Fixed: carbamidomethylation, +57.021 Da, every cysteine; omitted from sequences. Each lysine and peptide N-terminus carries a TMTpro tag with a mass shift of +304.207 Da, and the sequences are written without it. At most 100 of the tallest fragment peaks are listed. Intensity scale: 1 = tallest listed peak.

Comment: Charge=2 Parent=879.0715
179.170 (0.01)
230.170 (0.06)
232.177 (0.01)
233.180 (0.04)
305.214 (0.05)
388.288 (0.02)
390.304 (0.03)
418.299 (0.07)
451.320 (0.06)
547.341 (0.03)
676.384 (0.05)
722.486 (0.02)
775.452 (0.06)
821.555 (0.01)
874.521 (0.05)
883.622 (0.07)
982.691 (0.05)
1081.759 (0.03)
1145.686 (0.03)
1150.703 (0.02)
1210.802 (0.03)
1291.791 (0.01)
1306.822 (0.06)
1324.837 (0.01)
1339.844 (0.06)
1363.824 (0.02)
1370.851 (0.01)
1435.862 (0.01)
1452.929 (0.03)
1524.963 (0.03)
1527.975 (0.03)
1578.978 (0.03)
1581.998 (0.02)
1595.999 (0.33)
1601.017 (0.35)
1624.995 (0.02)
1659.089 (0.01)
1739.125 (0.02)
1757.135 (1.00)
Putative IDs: {"IEEVVKK": "tentative", "LEEVVKK": "tentative"}
Precursor neutral mass: 1756.128 Da
Fragment ions for the first candidate: 305.214 [intact tag] | 390.304 [a1] | 418.299 [b1] | 451.320 [y1] | 547.341 [b2] | 676.384 [b3] | 775.452 [b4] | 874.521 [b5] | 883.622 [y2] | 982.691 [y3] | 1081.759 [y4] | 1210.802 [y5] | 1306.822 [b6] | 1339.844 [y6] | 1757.135 [precursor]

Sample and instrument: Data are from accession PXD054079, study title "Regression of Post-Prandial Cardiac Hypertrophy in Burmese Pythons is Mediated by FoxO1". Sample from Python bivittatus. enzyme=trypsin. Mass spectrometer used: Q Exactive HF-X. The peak lists were processed by MaxQuant, which moves fragments of known charge to their 1+ m/z.